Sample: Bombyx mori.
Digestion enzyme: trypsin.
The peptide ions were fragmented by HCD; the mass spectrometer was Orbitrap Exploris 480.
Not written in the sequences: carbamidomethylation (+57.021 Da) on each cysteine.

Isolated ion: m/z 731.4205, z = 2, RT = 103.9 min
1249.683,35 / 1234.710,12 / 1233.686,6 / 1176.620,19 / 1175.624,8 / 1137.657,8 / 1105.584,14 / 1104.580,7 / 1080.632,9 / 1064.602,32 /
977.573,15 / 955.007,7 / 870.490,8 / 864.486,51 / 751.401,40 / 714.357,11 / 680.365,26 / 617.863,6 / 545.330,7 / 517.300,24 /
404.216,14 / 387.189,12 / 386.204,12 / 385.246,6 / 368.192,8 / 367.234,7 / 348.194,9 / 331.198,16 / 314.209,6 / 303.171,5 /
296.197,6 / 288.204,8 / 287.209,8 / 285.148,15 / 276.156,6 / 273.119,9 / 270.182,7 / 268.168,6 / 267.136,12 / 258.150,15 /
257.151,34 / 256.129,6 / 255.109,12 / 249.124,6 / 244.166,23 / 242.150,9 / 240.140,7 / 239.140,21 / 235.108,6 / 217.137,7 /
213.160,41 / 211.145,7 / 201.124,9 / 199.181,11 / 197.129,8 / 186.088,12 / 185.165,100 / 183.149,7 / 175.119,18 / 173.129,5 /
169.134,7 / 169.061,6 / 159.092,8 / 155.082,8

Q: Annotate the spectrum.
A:
ion	m/z
y2 +EK	276.156
y3 +Q	404.216
y4 +L	517.300
y5 +Y	680.365
y6 +A	751.401
y7 +I	864.486
y8 +I	977.573
y9 +S	1064.602
y11 +GQ	1249.683
b2 +LV	213.160
b3 +G	270.182
y3-H2O	386.204
y3-NH3	387.189
y10-NH3	1175.624
a2	185.165
internal-SI-CO	173.129
internal-GQ	186.088
internal-SI	201.124
internal-AY	235.108
internal-LQ	242.150
internal-GQS-H2O	255.109
internal-GQS	273.119
internal-SII-H2O	296.197
internal-SII	314.209
internal-IAY	348.194
internal-SIIA	385.246

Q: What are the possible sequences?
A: LVGQSIIAYLQEK
Probability: 99%

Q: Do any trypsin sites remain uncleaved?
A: None present.